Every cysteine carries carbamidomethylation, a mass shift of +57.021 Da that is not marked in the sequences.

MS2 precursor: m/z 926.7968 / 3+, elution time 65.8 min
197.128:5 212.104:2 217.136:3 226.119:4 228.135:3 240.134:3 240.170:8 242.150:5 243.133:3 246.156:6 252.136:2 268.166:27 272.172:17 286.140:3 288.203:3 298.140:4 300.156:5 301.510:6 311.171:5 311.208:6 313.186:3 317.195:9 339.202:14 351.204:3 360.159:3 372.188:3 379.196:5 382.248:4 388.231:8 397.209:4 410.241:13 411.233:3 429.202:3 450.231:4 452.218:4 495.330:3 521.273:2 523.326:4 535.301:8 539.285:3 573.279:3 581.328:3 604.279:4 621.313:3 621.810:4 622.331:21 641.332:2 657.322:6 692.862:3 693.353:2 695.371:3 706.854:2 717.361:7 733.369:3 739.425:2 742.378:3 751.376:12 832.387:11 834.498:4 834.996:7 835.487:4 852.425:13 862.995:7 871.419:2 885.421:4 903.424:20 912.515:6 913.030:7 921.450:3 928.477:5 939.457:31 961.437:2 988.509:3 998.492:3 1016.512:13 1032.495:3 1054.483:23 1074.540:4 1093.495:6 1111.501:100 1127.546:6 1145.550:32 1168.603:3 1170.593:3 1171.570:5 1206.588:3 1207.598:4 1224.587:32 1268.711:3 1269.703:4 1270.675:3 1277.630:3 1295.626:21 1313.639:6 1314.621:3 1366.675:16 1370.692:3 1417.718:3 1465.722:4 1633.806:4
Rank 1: AGDKTMLDALEPAVAALGDSTESFAAAR
Est. probability: 0.99
Next best: n/a
Modified residues: none | Formula: C118H192N32O43S | Error: +5.2 ppm | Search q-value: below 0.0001 | Measured neutral mass: 2777.369 Da | Order not shown by the fragments: A1-K4, T5-M6, A27-R28
Fragment ions: int. AVA = 242.15, int. LE = 243.13, y2 = 246.16, int. PAV = 268.17, int. LGD = 286.14, int. EPA = 298.14, int. LDA = 300.16, int. AVAA = 313.19, y3 = 317.20, int. PAVA = 339.20, int. MLD = 360.16, b4 = 372.19, y4 = 388.23, int. EPAV = 397.21, int. PAVAA = 410.24, b9^2 = 452.22, int. PAVAAL = 523.33, y5 = 535.30, b11^2 = 573.28, b6 = 604.28, b12^2 = 621.81, y6 = 622.33, b13^2 = 657.32, b14^2 = 706.85, b7 = 717.36, y15^2 = 733.37, b15^2 = 742.38, y7 = 751.38, b8 = 832.39, y8 = 852.43, b9-H2O = 885.42, b9 = 903.42, y9-H2O = 921.45, y9 = 939.46, a10 = 988.51, b10-H2O = 998.49, b10 = 1016.51, y10 = 1054.48, y11-H2O = 1093.50, y11 = 1111.50, b11-H2O = 1127.55, b11 = 1145.55, y12-H2O = 1206.59, y12-H2O+i = 1207.60, y12 = 1224.59, y13-H2O = 1277.63, y13 = 1295.63, b13 = 1313.64, y14 = 1366.68, y15 = 1465.72, y17 = 1633.81

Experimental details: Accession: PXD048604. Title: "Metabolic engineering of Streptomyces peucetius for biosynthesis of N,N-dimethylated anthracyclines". Species: Streptomyces peucetius subsp. caesius. Proteolysis was carried out with trypsin. Instrument: Q Exactive HF; fragmentation: HCD.